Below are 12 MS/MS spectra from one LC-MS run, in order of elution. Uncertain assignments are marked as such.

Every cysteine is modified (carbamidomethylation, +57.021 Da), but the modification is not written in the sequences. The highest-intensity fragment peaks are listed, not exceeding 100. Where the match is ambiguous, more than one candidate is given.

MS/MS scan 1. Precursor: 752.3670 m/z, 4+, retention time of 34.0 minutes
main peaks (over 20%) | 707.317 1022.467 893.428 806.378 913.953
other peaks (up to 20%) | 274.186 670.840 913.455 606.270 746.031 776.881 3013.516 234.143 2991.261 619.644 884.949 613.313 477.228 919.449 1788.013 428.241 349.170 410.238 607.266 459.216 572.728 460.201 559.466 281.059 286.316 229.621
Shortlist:
1. EAKVQWKVDNALQSGNSQESVTEQDSK selected as M+1 (prob. 0.90)
Modified residues: none; Share of listed intensity explained: 48%; Precursor neutral mass: 3005.439 Da (M+1 peak); Order not shown by the fragments: E1-N16, S17-Q18, E19-S20, S26-K27
Fragment matches: y2 (234.143), y3 (349.170), b4-H2O (410.238), y4-H2O (459.216), y4-NH3 (460.201), y4 (477.228), y5 (606.270), y6 (707.317), y7 (806.378), b16++ (884.949), y9 (1022.467)

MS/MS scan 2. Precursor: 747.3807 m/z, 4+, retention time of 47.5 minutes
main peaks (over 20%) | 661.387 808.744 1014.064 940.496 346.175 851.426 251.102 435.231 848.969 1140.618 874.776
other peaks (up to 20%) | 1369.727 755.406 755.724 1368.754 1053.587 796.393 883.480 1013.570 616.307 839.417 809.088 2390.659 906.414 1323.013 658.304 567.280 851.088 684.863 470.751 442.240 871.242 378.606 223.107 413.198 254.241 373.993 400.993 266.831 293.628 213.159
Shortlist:
1. YSIAQCGGRVPGQSGVVESIGHPTLPYR selected as M+1 (prob. 0.90)
Modified residues: only the fixed ones; Share of listed intensity explained: 41%; From protein: Cubilin (CUBN, O60494); Residues: 2331-2358; Precursor neutral mass: 2985.494 Da (M+1 peak); Order not shown by the fragments: Y1-S2, Q5-V16, V17-E18, H22-L25, P26-R28
Fragment matches: a2 (223.107), b2 (251.102), b3-H2O (346.175), b4 (435.231), y7++ (442.240), y8++ (470.751), y12++ (684.863), b25+++ (851.088), b25+++ M+1 (851.426), y25+++ (874.776), y7 (883.480), y8 (940.496), y9 (1053.587), y10 (1140.618), y12 (1368.754)

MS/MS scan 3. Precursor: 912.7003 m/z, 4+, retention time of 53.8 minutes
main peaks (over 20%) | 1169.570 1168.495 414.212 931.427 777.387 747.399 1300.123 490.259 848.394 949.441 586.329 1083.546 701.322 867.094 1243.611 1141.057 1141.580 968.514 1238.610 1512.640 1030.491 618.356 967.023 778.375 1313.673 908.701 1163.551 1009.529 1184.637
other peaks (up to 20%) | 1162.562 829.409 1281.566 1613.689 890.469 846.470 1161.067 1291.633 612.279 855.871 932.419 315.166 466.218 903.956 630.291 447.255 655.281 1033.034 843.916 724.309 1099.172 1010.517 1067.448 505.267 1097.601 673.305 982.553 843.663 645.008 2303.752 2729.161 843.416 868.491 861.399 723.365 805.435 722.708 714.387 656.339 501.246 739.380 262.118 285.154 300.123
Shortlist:
1. LYHSEAFTVNFGDTEEAKKQINDYVEKGTQGK selected as M+1 (prob. 0.90)
Modified residues: none; Share of listed intensity explained: 53%; From protein: Alpha-1-antitrypsin (SERPINA1, P01009); Residues: 161-192; Precursor neutral mass: 3646.772 Da (M+1 peak); Order not shown by the fragments: L1-H3, E16-I21, N22-D23, G28-K32
Fragment matches: internal NF (262.118), y3-NH3 (315.166), b3 (414.212), b8-H2O++ (466.218), y5 (490.259), b4 (501.246), y9++ (505.267), b5-H2O (612.279), y6 (618.356), b5 (630.291), b6 (701.322), y19+++ (722.708), y7 (747.399), y8 (846.470), b7 (848.394), y23+++ (867.094), b8-H2O (931.427), b8 (949.441), y17++ (968.514), y9 (1009.529), b9-H2O (1030.491), y18++ (1033.034), y19++ (1083.546), y20++ (1141.057), y21-NH3++ (1161.067), b10 (1162.562), y21++ (1169.570), y11 (1238.610), b11-H2O (1291.633), y23++ (1300.123)
Likely interfering peptide: IPTACITVEDAEMMSR [z=2] - b6 (656.339), y6 (724.309), y9 (1067.448), y10 (1168.495), y13 (1512.640), y14 (1613.689)

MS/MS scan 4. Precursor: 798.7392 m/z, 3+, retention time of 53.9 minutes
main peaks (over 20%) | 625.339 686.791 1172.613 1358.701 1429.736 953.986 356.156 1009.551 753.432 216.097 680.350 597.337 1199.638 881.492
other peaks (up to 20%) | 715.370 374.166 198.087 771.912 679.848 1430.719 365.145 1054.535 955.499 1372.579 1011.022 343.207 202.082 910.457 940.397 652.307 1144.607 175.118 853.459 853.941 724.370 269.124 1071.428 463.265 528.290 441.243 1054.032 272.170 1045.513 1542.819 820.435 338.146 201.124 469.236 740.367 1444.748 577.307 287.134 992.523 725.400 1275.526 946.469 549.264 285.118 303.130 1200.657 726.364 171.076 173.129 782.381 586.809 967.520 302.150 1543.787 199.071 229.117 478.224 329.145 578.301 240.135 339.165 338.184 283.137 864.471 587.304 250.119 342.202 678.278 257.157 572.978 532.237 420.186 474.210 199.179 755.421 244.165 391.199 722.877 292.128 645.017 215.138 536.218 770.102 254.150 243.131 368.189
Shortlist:
1. [Acetyl]-ASQSVSSYLAWYQQKPGQAPR (prob. 0.90)
Modified residues: acetylation on the N-terminus; Share of listed intensity explained: 42%; Precursor neutral mass: 2393.196 Da; Order not shown by the fragments: A1-Q3, S4-Y8, G17-Q18
Fragment matches: y1 (175.118), y2 (272.170), internal PGQ (283.137), internal SQS-H2O (285.118), internal SQS (303.130), b3 (329.145), y3 (343.207), internal YQQ (420.186), y8++ (441.243), y5 (528.290), y10-NH3++ (578.301), y10++ (586.809), y6 (625.339), y11++ (679.848), y11++ M+1 (680.350), y12++ (715.370), y7 (753.432), y13++ (771.912), y8-NH3 (864.471), y8 (881.492), y9-NH3 (992.523), y9 (1009.551), y10 (1172.613), y11 (1358.701), y12 (1429.736), y13 (1542.819)

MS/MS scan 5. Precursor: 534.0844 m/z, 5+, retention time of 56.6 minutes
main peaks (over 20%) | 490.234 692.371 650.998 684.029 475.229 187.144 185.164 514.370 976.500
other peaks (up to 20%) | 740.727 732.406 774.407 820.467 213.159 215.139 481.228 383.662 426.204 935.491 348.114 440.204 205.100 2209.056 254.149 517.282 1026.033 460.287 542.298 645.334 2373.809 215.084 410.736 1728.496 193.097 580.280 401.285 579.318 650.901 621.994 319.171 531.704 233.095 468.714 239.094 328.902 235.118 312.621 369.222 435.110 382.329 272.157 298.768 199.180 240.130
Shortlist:
1. MTLTGIVSWGRGCALKDKPGVYTR (prob. 0.90)
Modified residues: only the fixed ones; Share of listed intensity explained: 33%; From protein: Urokinase-type plasminogen activator (PLAU, P00749); Residues: 388-411; Precursor neutral mass: 2665.386 Da; Order not shown by the fragments: M1-T2, G5-I6, W9-K16, P19-R24
Fragment matches: a2 (205.100), b2-H2O (215.084), b2 (233.095), internal PGV (254.149), y7++ (410.736), y16+++ (621.994), y17+++ (650.998), y18+++ (684.029), y6 (692.371), y20+++ (740.727), y21+++ (774.407), y7 (820.467), y8 (935.491)

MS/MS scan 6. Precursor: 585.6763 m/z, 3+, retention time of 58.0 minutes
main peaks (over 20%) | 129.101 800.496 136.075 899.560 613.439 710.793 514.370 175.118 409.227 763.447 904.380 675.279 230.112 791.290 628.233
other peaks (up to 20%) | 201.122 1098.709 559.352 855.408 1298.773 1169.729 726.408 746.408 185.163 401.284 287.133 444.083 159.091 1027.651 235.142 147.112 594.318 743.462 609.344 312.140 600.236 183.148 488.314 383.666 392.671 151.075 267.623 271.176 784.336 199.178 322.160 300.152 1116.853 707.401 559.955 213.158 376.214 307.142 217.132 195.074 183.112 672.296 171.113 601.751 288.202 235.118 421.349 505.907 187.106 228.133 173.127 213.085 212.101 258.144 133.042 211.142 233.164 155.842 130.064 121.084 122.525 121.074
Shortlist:
1. TQGAVEAAKVGALASLIR (prob. 0.99)
Modified residues: none; Share of listed intensity explained: 30%; From protein: Carboxypeptidase Q (CPQ, Q9Y646); Residues: 188-205; Precursor neutral mass: 1754.007 Da; Order not shown by the fragments: T1-Q2, A4-V5, G11-L13
Fragment matches: y1 (175.118), b2-H2O (212.101), b2-NH3 (213.085), internal GAV (228.133), b2 (230.112), y2-NH3 (271.176), b3 (287.133), y2 (288.202), internal AVE (300.152), y3 (401.284), y4 (488.314), y5 (559.352), y16++ (763.447), y8 (800.496), y9 (899.560), y10 (1027.651), y12 (1169.729), y13 (1298.773)

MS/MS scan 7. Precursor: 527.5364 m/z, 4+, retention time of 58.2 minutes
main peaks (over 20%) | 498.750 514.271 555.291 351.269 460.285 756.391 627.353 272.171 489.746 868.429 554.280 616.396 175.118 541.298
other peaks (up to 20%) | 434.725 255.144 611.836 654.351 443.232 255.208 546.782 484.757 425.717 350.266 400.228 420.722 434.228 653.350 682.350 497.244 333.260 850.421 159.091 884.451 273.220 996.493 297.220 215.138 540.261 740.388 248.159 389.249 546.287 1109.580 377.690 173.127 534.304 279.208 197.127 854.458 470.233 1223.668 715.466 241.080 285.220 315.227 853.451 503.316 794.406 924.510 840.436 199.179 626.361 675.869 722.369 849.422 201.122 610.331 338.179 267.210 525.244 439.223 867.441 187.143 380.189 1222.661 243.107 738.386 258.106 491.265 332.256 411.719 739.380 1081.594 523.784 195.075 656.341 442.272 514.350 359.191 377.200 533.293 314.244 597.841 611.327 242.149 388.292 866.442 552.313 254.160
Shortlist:
1. ELHRGFQQLLQELNQPR selected as M+1 (prob. 0.90)
Modified residues: none; Share of listed intensity explained: 56%; From protein: Plasma serine protease inhibitor (SERPINA5, P05154); Residues: 106-122; Precursor neutral mass: 2106.116 Da (M+1 peak); Order not shown by the fragments: E1-H3, R4-F6
Fragment matches: y1 (175.118), a2 (215.138), internal QL (242.149), internal NQ (243.107), y2-H2O (254.160), y2-NH3 (255.144), internal QE (258.106), y2 (272.171), b3 (380.189), y3 (400.228), b7-H2O++ (425.717), b7++ (434.725), b8-H2O++ (489.746), y4-NH3 (497.244), b8++ (498.750), y4 (514.271), b9-H2O++ (546.287), b9-NH3++ (546.782), b9++ (555.291), y5-NH3 (610.331), y10-NH3++ (611.327), b10++ (611.836), y5 (627.353), b11++ (675.869), b6-H2O (722.369), y6-H2O (738.386), b6 (740.388), y6 (756.391), a7 (840.436), b7-H2O (850.421), y7-H2O (866.442), y7-H2O M+1 (867.441), b7 (868.429), y7 (884.451), b8 (996.493), b9 (1109.580), b10 (1222.661), b10 M+1 (1223.668)

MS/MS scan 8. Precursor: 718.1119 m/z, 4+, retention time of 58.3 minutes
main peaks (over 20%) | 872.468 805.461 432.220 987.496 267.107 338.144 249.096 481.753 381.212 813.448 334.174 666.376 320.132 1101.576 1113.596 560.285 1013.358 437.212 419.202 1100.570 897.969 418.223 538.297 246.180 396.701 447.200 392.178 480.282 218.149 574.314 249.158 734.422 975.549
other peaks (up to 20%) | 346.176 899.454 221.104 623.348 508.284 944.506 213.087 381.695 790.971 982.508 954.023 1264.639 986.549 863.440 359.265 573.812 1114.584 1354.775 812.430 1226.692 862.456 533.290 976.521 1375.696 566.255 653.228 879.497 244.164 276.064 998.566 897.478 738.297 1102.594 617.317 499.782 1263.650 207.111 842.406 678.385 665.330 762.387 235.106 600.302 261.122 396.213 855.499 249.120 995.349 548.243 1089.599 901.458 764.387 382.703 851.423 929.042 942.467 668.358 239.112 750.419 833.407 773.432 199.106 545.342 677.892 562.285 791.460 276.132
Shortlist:
1. EHAVEGDCDFQLLKLDGKFSVVYAK selected as M+1 (prob. 0.85)
Modified residues: only the fixed ones; Share of listed intensity explained: 34%; From protein: Alpha-2-HS-glycoprotein (AHSG, P02765); Residues: 107-131; Precursor neutral mass: 2868.418 Da (M+1 peak); Order not shown by the fragments: E1-H2, G6-D7, C8-D9, F10-Q11, G17-K18, S20-V21, A24-K25
Fragment matches: y2 (218.149), a2 (239.112), b2-H2O (249.096), b2 (267.107), b3-H2O (320.132), internal FSV (334.174), b3 (338.144), y3 (381.212), b4-H2O (419.202), b4 (437.212), y4 (480.282), y9++ (499.782), b5-H2O (548.243), b5 (566.255), y6 (666.376), y12++ (677.892), y13++ (734.422), b7 (738.297), y14++ (790.971), y7 (813.448), b9-H2O (995.349), y9 (998.566), b9 (1013.358), y10 (1113.596), y19-H2O++ (1114.584), y11 (1226.692), y12 (1354.775)

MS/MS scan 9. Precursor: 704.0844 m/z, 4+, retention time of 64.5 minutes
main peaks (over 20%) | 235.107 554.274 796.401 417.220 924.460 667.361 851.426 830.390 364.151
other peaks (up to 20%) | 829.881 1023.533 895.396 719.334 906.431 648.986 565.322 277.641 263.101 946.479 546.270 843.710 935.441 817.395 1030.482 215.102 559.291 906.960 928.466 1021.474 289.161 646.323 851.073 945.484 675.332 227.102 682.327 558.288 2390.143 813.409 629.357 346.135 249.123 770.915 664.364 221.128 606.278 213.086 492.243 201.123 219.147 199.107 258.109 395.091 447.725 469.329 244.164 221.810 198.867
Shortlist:
1. DFTFNKDGFRDFPAMVQELHQGGR selected as M+1 (prob. 0.85)
Modified residues: none; Share of listed intensity explained: 59%; From protein: Lysosomal alpha-glucosidase (GAA, P10253); Residues: 413-436; Precursor neutral mass: 2812.308 Da (M+1 peak); Order not shown by the fragments: D1-F2, F4-K6, G8-A14, G22-R24
Fragment matches: internal FT-CO (221.128), a2 (235.107), internal FT (249.123), internal QE (258.109), b2 (263.101), y5++ (277.641), y3 (289.161), b3-H2O (346.135), b3 (364.151), y4 (417.220), y5 (554.274), b10-NH3++ (606.278), y17+++ (648.986), y6 (667.361), y7 (796.401), b14++ (829.881), b14++ M+1 (830.390), b15++ (895.396), y8 (924.460), y18-H2O++ (1021.474), y9 (1023.533), y18++ (1030.482)

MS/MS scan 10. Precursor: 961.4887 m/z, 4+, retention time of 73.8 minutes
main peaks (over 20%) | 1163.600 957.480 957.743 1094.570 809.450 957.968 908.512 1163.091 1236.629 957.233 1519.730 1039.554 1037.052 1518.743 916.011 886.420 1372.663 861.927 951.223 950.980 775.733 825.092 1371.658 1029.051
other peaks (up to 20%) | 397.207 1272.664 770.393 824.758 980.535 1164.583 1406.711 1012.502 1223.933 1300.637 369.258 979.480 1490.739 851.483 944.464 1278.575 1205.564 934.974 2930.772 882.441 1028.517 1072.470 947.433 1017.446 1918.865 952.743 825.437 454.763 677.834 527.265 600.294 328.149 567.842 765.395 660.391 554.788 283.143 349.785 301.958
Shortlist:
1. LVRPEVDVMCTAFHDNEETFLKKYLYEIARR (prob. 0.90)
Modified residues: only the fixed ones; Share of listed intensity explained: 54%; From protein: Albumin (ALB, P02768); Residues: 139-169; Precursor neutral mass: 3841.926 Da; Order not shown by the fragments: L1-R3, P4-D7, N16-R31
Fragment matches: b3 (369.258), b8++ (454.763), b10++ (600.294), b12-NH3++ (677.834), y18+++ (775.733), b7 (809.450), y19+++ (824.758), y19+++ M+1 (825.092), b8 (908.512), prec-NH3++++ (957.233), prec-NH3++++ M+1 (957.480), y16++ (1037.052), b9 (1039.554), y17++ (1094.570), y18++ (1163.091), y18++ M+1 (1163.600), y19++ (1236.629), b11 (1300.637), b12 (1371.658), b12 M+1 (1372.663), a13 (1490.739), b13 (1518.743)

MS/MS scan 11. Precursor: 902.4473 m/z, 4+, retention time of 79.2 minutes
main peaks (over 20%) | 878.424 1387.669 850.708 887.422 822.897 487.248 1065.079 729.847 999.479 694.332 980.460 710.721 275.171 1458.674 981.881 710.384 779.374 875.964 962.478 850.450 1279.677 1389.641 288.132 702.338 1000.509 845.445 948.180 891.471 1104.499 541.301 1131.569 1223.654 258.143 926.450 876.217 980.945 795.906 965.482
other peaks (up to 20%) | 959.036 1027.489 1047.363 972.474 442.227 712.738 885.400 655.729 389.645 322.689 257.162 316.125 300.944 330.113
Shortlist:
1. GFPEISFQPSSAVVVTWESVAPYQGPSRDPDQK selected as M+1 (prob. 0.90)
Modified residues: none; Share of listed intensity explained: 49%; From protein: Nidogen-1 (NID1, P14543); Residues: 141-173; Precursor neutral mass: 3605.760 Da (M+1 peak); Order not shown by the fragments: G1-T16, P22-Q24, G25-D29, P30-D31, Q32-K33
Fragment matches: y2-NH3 (258.143), y2 (275.171), internal TW (288.132), internal WE (316.125), internal PSSAV (442.227), y4 (487.248), y12++ (694.332), internal PEISFQ (702.338), y13++ (729.847), y14++ (779.374), y15++ (822.897), y16-H2O++ (878.424), y16++ (887.422), y17++ (980.460), y9 (999.479), y12 (1387.669), y13 (1458.674)

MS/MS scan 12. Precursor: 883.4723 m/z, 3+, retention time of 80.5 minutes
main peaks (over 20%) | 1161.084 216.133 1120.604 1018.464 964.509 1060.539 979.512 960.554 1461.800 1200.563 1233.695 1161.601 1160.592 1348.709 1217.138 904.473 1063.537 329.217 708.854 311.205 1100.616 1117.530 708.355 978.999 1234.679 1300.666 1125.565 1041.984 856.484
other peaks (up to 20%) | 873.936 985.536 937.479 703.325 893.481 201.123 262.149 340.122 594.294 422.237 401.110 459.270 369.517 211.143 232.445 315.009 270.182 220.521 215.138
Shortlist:
1. SKIAEYMNHLIDIGVAGFRIDASK (prob. 0.45)
2. SKIAEYMNHLIDIGVAGFRLDASK (prob. 0.45)
Precursor neutral mass: 2647.395 Da
Fragment matches (first sequence): b2 (216.133), internal IGV (270.182), b3-H2O (311.205), b3 (329.217), b10++ (594.294), b12++ (708.355), b12++ M+1 (708.854), y16++ (856.484), y8 (893.481), y9 (964.509), y19++ (1060.539), y11 (1120.604), y21++ (1160.592), y22++ (1217.138), y12 (1233.695), b11 (1300.666), y13 (1348.709), y14 (1461.800)

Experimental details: Organism(s): Homo sapiens. Sample conditions: material: urine; method: MStern blot, Q Exactive, 75 min gradient, DDA. Proteins were cut into peptides with trypsin. Dissociation method: HCD.